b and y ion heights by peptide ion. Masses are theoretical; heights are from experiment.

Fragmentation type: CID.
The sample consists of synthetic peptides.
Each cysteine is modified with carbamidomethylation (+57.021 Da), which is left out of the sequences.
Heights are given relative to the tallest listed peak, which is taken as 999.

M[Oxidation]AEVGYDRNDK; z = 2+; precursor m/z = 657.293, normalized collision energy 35
219.080 180 b2
262.140 30 y2
348.122 460 b3
376.183 40 y3
405.691 10 y6²⁺
434.201 20 y7²⁺
447.191 140 b4
483.736 180 y8²⁺
504.212 40 b5
532.284 619 y4
548.257 240 y9²⁺
584.240 120 b10²⁺
647.311 150 y5
667.276 20 b6
782.303 210 b7
810.374 170 y6
867.396 999 y7
938.404 40 b8
966.464 599 y8
1052.447 50 b9
1095.506 160 y9
1166.544 30 y10
1167.474 250 b10

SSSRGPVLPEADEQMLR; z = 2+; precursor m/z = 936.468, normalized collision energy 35
418.204 80 b4
419.243 20 y3
475.226 40 b5
547.302 150 y4
671.347 70 b7
676.345 829 y5
727.869 20 y13²⁺
784.431 270 b8
791.372 40 y6
792.870 40 b15²⁺
805.920 30 y14²⁺
849.412 50 b16²⁺
862.409 240 y7
881.484 20 b9
892.952 30 y16²⁺
991.451 20 y8
1010.527 260 b10
1081.564 50 b11
1088.504 579 y9
1196.591 999 b12
1201.588 150 y10
1300.657 10 y11
1325.633 210 b13
1397.709 100 y12
1453.692 30 b14
1454.731 300 y13
1584.732 50 b15
1697.864 90 y15

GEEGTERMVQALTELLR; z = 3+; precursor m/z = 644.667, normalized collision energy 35
187.071 30 b2
201.147 20 y3²⁺
288.203 70 y2
373.135 20 b4
401.287 90 y3
445.687 20 b8²⁺
472.282 130 y8²⁺
474.183 20 b5
495.221 270 b9²⁺
521.816 40 y9²⁺
530.330 310 y4
559.251 300 b10²⁺
587.337 70 y10²⁺
594.769 470 b11²⁺
631.377 999 y5
651.311 40 b12²⁺
665.387 40 y11²⁺
701.835 170 b13²⁺
729.909 130 y12²⁺
744.461 210 y6
759.327 20 b7
766.357 100 b14²⁺
780.432 40 y13²⁺
808.943 160 y14²⁺
815.499 210 y7
822.898 160 b15²⁺
873.464 50 y15²⁺
879.441 80 b16²⁺
890.367 70 b8
943.557 150 y8
989.436 140 b9
1042.625 20 y9
1188.531 20 b11

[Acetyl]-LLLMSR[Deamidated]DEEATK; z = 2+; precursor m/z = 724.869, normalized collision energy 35
248.160 100 y2
269.186 300 b2
319.198 180 y3
382.270 999 b3
448.240 240 y4
468.717 50 y8²⁺
513.311 460 b4
534.237 170 y9²⁺
577.283 250 y5
590.779 519 y10²⁺
600.343 310 b5
601.292 200 b10²⁺
647.321 480 y11²⁺
692.310 639 y6
849.395 80 y7
872.455 150 b7
936.427 480 y8
1001.497 130 b8
1067.467 639 y9
1130.540 150 b9
1180.551 60 y10
1201.577 220 b10
1293.635 60 y11
1302.625 190 b11

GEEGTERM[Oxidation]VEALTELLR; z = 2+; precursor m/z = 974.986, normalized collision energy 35
288.203 50 y2
401.287 290 y3
472.774 30 y8²⁺
530.330 380 y4
567.740 10 b10²⁺
595.826 120 y10²⁺
603.226 20 b6
631.377 999 y5
710.325 10 b13²⁺
744.461 589 y6
815.499 829 y7
831.388 10 b15²⁺
881.954 10 y15²⁺
887.930 130 b16²⁺
906.362 20 b8
944.541 959 y8
946.475 30 y16²⁺
1043.609 120 y9
1134.473 70 b10
1190.645 140 y10
1205.510 80 b11
1318.594 470 b12
1419.642 180 b13
1475.789 10 y12
1548.685 30 b14
1661.769 20 b15
1774.853 80 b16

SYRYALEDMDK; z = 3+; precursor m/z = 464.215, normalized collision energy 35
147.113 20 y1
251.103 40 b2
254.607 20 y4²⁺
262.140 80 y2
285.637 60 b4²⁺
319.129 60 y5²⁺
321.156 290 b5²⁺
375.671 360 y6²⁺
377.698 440 b6²⁺
393.180 120 y3
407.204 50 b3
411.189 20 y7²⁺
442.219 430 b7²⁺
499.733 110 b8²⁺
508.207 619 y4
565.253 20 b9²⁺
570.267 320 b4
622.766 130 b10²⁺
637.250 999 y5
641.304 410 b5
652.303 60 y10²⁺
750.334 310 y6
754.388 190 b6
821.371 20 y7
883.431 20 b7

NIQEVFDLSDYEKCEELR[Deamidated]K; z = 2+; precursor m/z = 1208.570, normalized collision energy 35
356.193 50 b3
417.282 20 y3
485.235 220 b4
546.325 40 y4
584.304 190 b5
675.367 30 y5
731.372 150 b6
785.875 20 y12²⁺
791.375 10 b13²⁺
835.398 80 y6
843.388 40 y13²⁺
846.399 340 b7
871.391 50 b14²⁺
916.922 50 y14²⁺
935.912 70 b15²⁺
959.483 250 b8
963.493 150 y7
966.456 90 y15²⁺
1000.433 460 b16²⁺
1030.978 100 y16²⁺
1046.515 160 b9
1056.975 999 b17²⁺
1092.535 110 y8
1095.007 80 y17²⁺
1135.518 70 b18²⁺
1151.549 40 y18²⁺
1161.542 190 b10
1255.599 290 y9
1324.606 130 b11
1370.626 120 y10
1453.648 200 b12
1457.658 260 y11
1570.742 370 y12
1581.743 60 b13
1685.769 120 y13
1741.774 50 b14
1832.837 130 y14
1870.816 240 b15
1931.906 40 y15
1999.859 10 b16

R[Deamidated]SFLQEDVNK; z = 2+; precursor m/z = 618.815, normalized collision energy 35
245.124 50 b2
261.156 320 y2
360.224 200 y3
392.193 120 b3
423.222 10 y7²⁺
475.251 360 y4
488.740 80 b8²⁺
496.756 270 y8²⁺
505.277 110 b4
540.272 110 y9²⁺
604.294 719 y5
633.336 50 b5
732.352 999 y6
762.378 70 b6
845.436 519 y7
877.405 60 b7
976.473 70 b8
992.505 380 y8
1079.537 140 y9
1090.516 70 b9